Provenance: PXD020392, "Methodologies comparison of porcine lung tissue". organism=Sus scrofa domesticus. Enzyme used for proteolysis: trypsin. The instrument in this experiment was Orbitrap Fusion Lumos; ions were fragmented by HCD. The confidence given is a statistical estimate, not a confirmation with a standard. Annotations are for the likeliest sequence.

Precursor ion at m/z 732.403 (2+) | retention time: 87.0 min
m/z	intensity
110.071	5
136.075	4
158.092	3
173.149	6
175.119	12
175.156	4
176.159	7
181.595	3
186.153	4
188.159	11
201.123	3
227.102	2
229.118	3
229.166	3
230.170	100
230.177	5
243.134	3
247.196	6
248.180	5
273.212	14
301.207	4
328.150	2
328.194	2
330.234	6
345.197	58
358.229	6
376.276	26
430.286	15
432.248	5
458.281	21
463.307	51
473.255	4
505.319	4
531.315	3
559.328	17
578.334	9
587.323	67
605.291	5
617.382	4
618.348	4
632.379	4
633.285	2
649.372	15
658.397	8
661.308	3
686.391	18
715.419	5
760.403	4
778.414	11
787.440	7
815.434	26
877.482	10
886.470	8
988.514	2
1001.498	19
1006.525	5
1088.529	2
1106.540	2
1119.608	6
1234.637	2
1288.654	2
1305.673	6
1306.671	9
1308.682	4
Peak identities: [(376.276, "y1 +K[TMT6plex]"), (463.307, "y2 +S"), (578.334, "y3 +D"), (649.372, "y4 +A"), (778.414, "y5 +E"), (877.482, "y6 +V"), (1006.525, "y7 +E"), (1119.608, "y8 +L"), (345.197, "b1 +[TMT6plex]-D"), (458.281, "b2 +L"), (587.323, "b3 +E"), (686.391, "b4 +V"), (815.434, "b5 +E"), (886.470, "b6 +A"), (1001.498, "b7 +D"), (1088.529, "b8 +S"), (760.403, "y5-H2O"), (988.514, "y7-H2O"), (430.286, "a2"), (559.328, "a3"), (658.397, "a4"), (787.440, "a5"), (201.123, "internal EV-CO"), (229.118, "internal EV"), (243.134, "internal LE"), (230.170, "whole tag")]
Best hit: [TMT6plex]-DLEVEADSK[TMT6plex]
Confidence: high, 99%
Modified residues: a TMT 6/10/11-plex tag on the N-terminus and a TMT 6/10/11-plex tag on K9
Elemental formula: C57[13C]8H108N12[15N]2O23
Calculated mass: 1462.7921 Da
Explained intensity: 74%
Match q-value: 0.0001
Residues whose order the peaks leave open: none